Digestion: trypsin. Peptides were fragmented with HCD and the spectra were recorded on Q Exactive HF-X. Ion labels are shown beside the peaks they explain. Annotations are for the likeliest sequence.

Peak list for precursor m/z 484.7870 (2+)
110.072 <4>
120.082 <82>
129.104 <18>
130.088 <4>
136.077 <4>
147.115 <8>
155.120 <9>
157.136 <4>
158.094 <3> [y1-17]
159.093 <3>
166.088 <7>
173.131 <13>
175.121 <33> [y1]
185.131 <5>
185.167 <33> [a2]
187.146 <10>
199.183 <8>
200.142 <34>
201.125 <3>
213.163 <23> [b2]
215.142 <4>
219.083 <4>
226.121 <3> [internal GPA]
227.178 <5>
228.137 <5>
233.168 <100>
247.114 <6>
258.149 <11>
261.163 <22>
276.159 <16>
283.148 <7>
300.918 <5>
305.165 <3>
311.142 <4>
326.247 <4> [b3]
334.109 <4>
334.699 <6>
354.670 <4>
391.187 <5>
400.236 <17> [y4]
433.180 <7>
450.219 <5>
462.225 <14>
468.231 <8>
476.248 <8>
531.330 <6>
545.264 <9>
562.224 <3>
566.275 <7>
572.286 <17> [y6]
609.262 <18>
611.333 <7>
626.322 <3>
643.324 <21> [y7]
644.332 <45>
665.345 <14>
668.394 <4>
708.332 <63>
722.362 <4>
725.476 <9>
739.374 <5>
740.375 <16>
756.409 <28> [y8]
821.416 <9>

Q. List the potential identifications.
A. LVIAGDGPAR (prob. 0.99)
Looks chimeric with: FIVM(ox)ADEK/2 at m/z 484.75, with 147.115 y1, 261.163 b2, 276.159 y2, 391.187 y3, 462.225 y4, 609.262 y5, 708.332 y6, 821.416 y7